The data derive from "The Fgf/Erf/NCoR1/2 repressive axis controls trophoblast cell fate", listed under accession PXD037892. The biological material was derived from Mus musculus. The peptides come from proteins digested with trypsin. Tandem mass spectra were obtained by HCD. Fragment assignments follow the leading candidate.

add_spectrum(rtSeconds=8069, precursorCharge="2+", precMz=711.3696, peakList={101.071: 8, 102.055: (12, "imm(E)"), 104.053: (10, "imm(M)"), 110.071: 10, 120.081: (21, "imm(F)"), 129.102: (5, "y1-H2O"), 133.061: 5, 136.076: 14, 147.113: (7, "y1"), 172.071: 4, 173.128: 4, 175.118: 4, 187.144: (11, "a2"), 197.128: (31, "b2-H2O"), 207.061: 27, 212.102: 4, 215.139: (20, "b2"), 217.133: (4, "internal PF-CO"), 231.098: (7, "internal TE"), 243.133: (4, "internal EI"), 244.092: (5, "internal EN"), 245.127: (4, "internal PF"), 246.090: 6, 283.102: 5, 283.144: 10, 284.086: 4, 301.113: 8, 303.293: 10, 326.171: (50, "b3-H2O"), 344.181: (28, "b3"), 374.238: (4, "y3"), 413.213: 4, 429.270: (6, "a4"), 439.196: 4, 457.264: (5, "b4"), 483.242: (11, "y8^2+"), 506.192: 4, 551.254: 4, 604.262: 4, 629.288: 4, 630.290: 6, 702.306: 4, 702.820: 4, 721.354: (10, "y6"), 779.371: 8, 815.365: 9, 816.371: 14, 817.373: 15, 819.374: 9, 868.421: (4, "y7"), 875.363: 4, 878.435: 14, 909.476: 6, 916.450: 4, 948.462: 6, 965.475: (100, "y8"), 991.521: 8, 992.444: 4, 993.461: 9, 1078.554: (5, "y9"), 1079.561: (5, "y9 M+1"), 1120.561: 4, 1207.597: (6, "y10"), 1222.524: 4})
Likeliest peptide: ITEIPFSMENLK
Conf.: secure
PTMs: none
Elemental formula: C64H104N14O20S
Monoisotopic mass: 1420.7272 Da
Intensity explained: 57%
Cleavages seen: 7 of 11
From protein: PMS1 homolog 1, mismatch repair system component (Pms1, Q8K119)
Residues: 681-692
Taxon: Mus musculus
Measured neutral mass: 1420.725 Da